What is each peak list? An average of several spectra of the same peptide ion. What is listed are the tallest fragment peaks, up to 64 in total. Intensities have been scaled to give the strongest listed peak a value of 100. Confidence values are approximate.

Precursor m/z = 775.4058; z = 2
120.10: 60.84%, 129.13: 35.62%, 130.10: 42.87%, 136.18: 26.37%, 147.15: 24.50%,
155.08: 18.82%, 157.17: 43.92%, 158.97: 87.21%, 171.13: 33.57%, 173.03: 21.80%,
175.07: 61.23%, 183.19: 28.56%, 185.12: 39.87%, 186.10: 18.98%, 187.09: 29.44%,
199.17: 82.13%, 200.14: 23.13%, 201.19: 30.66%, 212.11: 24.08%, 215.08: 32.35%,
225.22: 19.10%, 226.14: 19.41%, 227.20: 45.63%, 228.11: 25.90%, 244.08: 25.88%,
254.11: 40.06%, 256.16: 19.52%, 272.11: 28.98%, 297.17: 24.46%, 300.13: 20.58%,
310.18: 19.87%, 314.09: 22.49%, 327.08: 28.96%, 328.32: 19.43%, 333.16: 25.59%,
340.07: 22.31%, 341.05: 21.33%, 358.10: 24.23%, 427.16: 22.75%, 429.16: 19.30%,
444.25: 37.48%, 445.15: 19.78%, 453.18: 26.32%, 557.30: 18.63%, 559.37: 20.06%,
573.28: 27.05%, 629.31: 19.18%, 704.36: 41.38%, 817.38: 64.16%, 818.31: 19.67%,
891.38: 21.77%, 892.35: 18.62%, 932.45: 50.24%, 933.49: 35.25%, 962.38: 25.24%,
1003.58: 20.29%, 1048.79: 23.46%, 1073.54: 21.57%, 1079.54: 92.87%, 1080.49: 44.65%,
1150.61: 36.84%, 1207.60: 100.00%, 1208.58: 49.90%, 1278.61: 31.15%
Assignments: y1 +R (175.07), y4 +GLV (444.25), y5 +E (573.28), y6 +M (704.36), y7 +L (817.38), y8 +D (932.45), y9 +F (1079.54), y10 +A (1150.61), y11 +G (1207.60), y12 +A (1278.61), b2 +LG (171.13), b3 +T (272.11), y1-H2O (157.17), y2-H2O (256.16), y4-NH3 (427.16), b3-H2O (254.11), b6-H2O (453.18), a3 (244.08), immonium F (120.10), y7 13C (818.31), y8 13C (933.49), y9 13C (1080.49), y11 13C (1208.58)
Best candidate: LGTAGAFDLMEGLVR (99%)
Modifications: none
Molecular formula: C68H112N18O21S
Explained intensity: 47%
Bonds covered: 11 of 14
Residues whose order the peaks leave open: L1-G2, G12-V14

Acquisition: Sampled organism(s): Zea mays. Frag. method: HCD. Expect fragment mass errors of up to 0.5 m/z.